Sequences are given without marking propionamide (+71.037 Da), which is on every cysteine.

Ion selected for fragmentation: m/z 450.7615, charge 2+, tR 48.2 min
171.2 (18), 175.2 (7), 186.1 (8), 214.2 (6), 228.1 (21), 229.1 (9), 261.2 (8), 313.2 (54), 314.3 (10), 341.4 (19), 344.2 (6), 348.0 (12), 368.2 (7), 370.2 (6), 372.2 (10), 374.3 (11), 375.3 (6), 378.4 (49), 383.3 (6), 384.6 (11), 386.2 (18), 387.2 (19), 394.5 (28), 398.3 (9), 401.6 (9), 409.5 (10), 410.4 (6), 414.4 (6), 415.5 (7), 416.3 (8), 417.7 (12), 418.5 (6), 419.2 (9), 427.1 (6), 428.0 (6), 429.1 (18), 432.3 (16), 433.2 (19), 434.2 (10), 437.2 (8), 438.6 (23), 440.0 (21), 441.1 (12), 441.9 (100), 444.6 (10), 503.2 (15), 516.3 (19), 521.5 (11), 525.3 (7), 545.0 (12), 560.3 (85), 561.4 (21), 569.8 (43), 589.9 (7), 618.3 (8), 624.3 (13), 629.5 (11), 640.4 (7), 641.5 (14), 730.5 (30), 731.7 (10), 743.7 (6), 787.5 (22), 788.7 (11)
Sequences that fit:
1. LGGIGELNK, probability 0.99
Precursor mass error: +0.9 ppm
Bonds covered: 7 of 8
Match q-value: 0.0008
From protein: V-type proton ATPase subunit F (ATP6V1F, Q16864)
Position in protein: 22-30
Protein's organism: Homo sapiens
Precursor neutral mass: 899.508 Da
Assigned peaks:
| m/z | ion |
|---|---|
| 171.2 | b2 |
| 228.1 | b3 |
| 261.2 | y2 |
| 341.4 | b4 |
| 374.3 | y3 |
| 394.5 | y8++ |
| 398.3 | b5 |
| 441.9 | parent-H2O++ |
| 503.2 | y4 |
| 560.3 | y5 |
| 561.4 | y5 iso1 |
| 640.4 | b7 |
| 730.5 | y7 |
| 731.7 | y7 iso1 |
| 787.5 | y8 |
| 788.7 | y8 iso1 |

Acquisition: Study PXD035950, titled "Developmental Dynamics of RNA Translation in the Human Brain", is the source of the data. Organism of origin: Homo sapiens. Sample details: material: neurons. Proteins were subjected to digestion with trypsin. Tandem mass spectra were obtained on LTQ Orbitrap Velos by means of CID fragmentation. Fragments were measured at unit resolution, so match them within 0.5 m/z.